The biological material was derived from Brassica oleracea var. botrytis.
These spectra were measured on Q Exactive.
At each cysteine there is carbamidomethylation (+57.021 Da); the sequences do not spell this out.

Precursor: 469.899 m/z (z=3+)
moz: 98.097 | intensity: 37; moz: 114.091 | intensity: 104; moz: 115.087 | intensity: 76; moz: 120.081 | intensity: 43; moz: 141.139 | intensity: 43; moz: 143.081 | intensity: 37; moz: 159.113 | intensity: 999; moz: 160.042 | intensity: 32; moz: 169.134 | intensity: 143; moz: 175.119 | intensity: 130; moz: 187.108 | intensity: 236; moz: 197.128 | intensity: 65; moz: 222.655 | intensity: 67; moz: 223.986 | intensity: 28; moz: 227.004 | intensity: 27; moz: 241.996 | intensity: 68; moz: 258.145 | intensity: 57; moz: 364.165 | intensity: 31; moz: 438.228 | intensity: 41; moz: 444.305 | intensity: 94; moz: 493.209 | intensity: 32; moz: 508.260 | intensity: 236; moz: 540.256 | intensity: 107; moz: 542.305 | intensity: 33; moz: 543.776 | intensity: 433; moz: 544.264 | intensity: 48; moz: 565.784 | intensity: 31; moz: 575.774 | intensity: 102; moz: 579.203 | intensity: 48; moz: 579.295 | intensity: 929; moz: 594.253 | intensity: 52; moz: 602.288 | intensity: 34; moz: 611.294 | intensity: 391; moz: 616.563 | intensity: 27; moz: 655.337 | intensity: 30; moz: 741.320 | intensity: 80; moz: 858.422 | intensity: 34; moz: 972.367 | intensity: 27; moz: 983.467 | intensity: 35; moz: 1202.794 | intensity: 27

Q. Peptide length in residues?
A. Number of residues: 13.

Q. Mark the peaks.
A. y1 175.119, y3 444.305, y3(2+) 222.655, y7(2+) 438.228, y9(2+) 540.256, y10(2+) 575.774, y11(2+) 611.294, b2 187.108, b3 258.145, y4-NH3 542.305, y7-NH3 858.422, y9-CH4SO(2+) 508.260, y10-CH4SO(2+) 543.776, y11-CH4SO(2+) 579.295, y11-H2O(2+) 602.288, a2 159.113, int AA-CO 115.087, int AA 143.081

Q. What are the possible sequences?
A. SVAAGM[Oxidation]NAMDLRR [99%]

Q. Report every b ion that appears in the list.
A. b2 and b3.

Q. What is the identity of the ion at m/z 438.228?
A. m/z 438.228 = y7(2+); the last 7 residues (NAMDLRR), charge 2+.